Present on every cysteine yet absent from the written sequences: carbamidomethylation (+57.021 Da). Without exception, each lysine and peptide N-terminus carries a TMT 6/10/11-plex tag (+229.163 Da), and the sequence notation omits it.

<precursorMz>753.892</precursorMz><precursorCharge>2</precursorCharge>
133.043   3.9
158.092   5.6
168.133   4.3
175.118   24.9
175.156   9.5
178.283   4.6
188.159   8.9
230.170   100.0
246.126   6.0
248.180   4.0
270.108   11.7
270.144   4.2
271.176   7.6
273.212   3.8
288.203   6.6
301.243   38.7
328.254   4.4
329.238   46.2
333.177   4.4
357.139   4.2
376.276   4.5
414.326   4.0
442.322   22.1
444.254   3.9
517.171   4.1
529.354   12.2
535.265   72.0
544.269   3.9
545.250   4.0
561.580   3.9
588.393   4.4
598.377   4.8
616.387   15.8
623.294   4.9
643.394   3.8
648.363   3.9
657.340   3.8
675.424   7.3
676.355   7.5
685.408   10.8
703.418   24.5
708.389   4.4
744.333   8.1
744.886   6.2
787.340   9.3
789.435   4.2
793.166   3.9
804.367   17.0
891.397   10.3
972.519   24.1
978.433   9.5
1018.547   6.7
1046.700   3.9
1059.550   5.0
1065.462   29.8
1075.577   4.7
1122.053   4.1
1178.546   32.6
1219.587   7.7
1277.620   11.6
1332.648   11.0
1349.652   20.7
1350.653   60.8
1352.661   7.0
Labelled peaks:
y1 +R: 175.118
y2 +L: 288.203
y4 +SC: 535.265
y7 +PGD: 804.367
y8 +S: 891.397
y9 +S: 978.433
y10 +S: 1065.462
y11 +L: 1178.546
b1 +V: 329.238
b2 +L: 442.322
b3 +S: 529.354
b4 +S: 616.387
b5 +S: 703.418
b8 +PGD: 972.519
b9 +S: 1059.550
b10 +C: 1219.587
y1-17: 158.092
y2-17: 271.176
y7-17: 787.340
b4-18: 598.377
b5-18: 685.408
a1: 301.243
a2: 414.326
a4: 588.393
a5: 675.424
parent-18(2+): 744.886
internal PGD: 270.108
internal SPGD: 357.139
internal PGDSC: 517.171
imm(C(cam)): 133.043
intact tag: 230.170
Candidates, best first: {"VLSSSPGDSCLR": 0.99}
Formula: C59[13C]4H108N17[15N]O22S | Theoretical neutral mass: 1505.7711 Da | Bonds covered: 9 of 11 | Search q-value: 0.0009 | Protein: Pumilio homolog 1 (Pum1, Q80U78) | Position in protein: 225-236 | Taxon: Mus musculus | Termini: one end was not made by the enzyme

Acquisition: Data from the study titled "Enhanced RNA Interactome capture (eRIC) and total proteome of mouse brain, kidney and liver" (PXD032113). Organism: Mus musculus. Experimental condition: strain: C57BL/6J; genotype: wild type. Proteolysis was carried out with trypsin. The instrument in this experiment was Orbitrap Fusion Lumos.